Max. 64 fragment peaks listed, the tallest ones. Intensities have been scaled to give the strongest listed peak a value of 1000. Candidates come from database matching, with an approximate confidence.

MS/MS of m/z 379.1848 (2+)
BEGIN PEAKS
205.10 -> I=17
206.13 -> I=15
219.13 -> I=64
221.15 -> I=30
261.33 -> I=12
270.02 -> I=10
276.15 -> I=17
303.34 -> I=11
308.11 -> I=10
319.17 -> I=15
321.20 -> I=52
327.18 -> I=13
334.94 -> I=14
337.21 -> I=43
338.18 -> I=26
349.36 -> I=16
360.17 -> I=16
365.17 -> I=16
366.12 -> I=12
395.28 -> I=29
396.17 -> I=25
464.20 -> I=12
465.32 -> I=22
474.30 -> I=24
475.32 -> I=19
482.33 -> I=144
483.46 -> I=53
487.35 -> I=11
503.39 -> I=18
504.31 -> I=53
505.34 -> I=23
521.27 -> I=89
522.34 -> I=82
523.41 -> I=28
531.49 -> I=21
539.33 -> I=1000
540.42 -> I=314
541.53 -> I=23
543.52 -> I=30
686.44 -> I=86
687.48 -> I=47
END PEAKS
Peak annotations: 219.13 = b2, 465.32 = y4-NH3, 482.33 = y4, 483.46 = y4 isotope, 521.27 = y5-H2O, 539.33 = y5, 540.42 = y5 isotope, 686.44 = y6, 687.48 = y6 isotope
What it could be:
1. AFGYSGR, probability 99%
Chemical formula: C34H48N10O10; Calculated monoisotopic mass: 756.3555 Da; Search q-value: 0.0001; Protein match: Uncharacterized protein AT4g22800 (T12H17.190, O49661); Position in protein: 16-22; Neutral mass: 756.355 Da

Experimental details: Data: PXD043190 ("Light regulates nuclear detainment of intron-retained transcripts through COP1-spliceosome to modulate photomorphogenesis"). The sample is from Arabidopsis thaliana. The sample: genotype: DCS4 overexpression (Flag tag); treatment: immunoprecipitation bait DCS4 (Flag tag). Peptides were generated by digestion with trypsin. Recorded with HCD fragmentation (instrument: Orbitrap Fusion). Fragment tolerance: 0.5 m/z.